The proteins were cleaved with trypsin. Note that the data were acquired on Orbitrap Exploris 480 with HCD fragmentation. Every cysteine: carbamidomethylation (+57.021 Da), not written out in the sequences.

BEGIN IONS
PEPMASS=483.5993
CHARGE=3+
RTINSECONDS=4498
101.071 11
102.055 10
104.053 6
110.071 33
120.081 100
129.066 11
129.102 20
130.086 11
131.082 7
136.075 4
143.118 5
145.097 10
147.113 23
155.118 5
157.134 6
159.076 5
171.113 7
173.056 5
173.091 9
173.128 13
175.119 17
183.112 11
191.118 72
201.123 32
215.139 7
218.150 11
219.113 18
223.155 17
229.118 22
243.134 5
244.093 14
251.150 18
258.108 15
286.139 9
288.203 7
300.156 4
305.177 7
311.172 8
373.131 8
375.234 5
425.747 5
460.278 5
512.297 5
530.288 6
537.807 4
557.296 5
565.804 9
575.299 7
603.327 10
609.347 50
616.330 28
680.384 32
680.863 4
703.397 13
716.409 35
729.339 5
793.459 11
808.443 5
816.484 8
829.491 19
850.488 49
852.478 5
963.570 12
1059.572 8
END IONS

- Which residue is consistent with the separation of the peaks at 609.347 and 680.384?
  Subtraction gives 71.037, which matches the residue mass of alanine (A) (71.037).

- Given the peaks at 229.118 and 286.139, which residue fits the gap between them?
  The spacing comes out at 57.021. That corresponds to glycine (G), residue mass 57.021.

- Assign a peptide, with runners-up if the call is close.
    LDGAELGLAPHSLR (99%)

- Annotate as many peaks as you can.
  175.119 y(1), 288.203 y(2), 375.234 y(3), 512.297 y(4), 609.347 y(5), 305.177 y(5)^2+, 680.384 y(6), 793.459 y(7), 850.488 y(8), 425.747 y(8)^2+, 963.570 y(9), 229.118 b(2), 286.139 b(3), 537.807 y(10)-H2O^2+, 201.123 a(2), 244.093 internal-DGA, 258.108 internal-GAE, 300.156 internal-ELG, 102.055 imm E, 110.071 imm H
Likely also present: AFTADQLKDELAK, charge 3, m/z 483.92; its peaks: 147.113 y(1), 218.150 y(2), 219.113 b(2), 460.278 y(4), 575.299 y(5), 703.397 y(6), 816.484 y(7), 1059.572 y(9)